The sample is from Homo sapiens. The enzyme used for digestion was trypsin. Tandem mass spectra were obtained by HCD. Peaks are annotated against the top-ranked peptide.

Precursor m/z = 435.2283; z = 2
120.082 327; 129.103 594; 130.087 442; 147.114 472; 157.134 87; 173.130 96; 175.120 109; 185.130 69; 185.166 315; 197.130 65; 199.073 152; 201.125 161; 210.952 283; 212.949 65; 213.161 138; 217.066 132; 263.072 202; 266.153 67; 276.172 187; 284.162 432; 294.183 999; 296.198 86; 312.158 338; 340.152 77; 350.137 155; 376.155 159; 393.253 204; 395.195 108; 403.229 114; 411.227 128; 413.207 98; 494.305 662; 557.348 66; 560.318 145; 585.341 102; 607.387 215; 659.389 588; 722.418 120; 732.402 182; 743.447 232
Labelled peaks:
147.114: y1+
294.183: y2+
393.253: y3+
494.305: y4+
607.387: y5+
722.418: y6+
263.072: b2+
376.155: b3+
129.103: y1-H2O+
130.087: y1-NH3+
276.172: y2-H2O+
199.073: b2-CH4SO+
312.158: b3-CH4SO+
413.207: b4-CH4SO+
403.229: prec-CH4SO++
173.130: internal-TV-CO
201.125: internal-TV
120.082: imm F
ID: M(ox)DITVFK (0.99)
Mods: oxidation on M1
Calculated monoisotopic mass: 868.4364 Da
Intensity explained: 60%
Bond coverage: 6 of 6
Protein match: Grainyhead-like protein 1 homolog (GRHL1, Q9NZI5)
Taxon: Homo sapiens
Order taken from the database: none